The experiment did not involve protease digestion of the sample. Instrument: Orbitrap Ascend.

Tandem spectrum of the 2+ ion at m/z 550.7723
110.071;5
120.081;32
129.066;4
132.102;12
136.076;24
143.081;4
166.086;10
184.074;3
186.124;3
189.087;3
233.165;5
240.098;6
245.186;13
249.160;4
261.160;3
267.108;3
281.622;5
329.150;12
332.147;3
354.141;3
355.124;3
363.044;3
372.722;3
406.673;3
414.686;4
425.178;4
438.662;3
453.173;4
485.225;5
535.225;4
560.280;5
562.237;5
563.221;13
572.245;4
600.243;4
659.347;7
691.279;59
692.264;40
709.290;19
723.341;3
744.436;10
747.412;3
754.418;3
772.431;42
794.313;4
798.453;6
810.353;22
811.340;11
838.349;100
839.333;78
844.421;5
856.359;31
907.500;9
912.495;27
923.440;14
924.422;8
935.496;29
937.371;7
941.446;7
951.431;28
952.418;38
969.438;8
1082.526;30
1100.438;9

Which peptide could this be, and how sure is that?
QQDAHEFLI [99%]

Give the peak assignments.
{"H immonium": 110.071, "F immonium": 120.081, "y1": 132.102, "internal FL-CO": 233.165, "b2-NH3": 240.098, "y2": 245.186, "internal FL": 261.160, "internal HE": 267.108, "b5-H2O++": 281.622, "b3-H2O": 354.141, "b3-NH3": 355.124, "b4-H2O": 425.178, "internal DAHE": 453.173, "b8++": 485.225, "b5-H2O": 562.237, "b5-NH3": 563.221, "b6-H2O": 691.279, "b6-NH3": 692.264, "b6": 709.290, "b7-H2O": 838.349, "b7-NH3": 839.333, "y7": 844.421, "b7": 856.359, "a8": 941.446, "b8-H2O": 951.431, "b8-NH3": 952.418, "b8": 969.438}
Likely also present: STNTRVLYF (2+), giving y1 166.086, b2 189.087, y2 329.150, b5 560.280, b6 659.347, b7 772.431, y6 798.453, y7 912.495, b8 935.496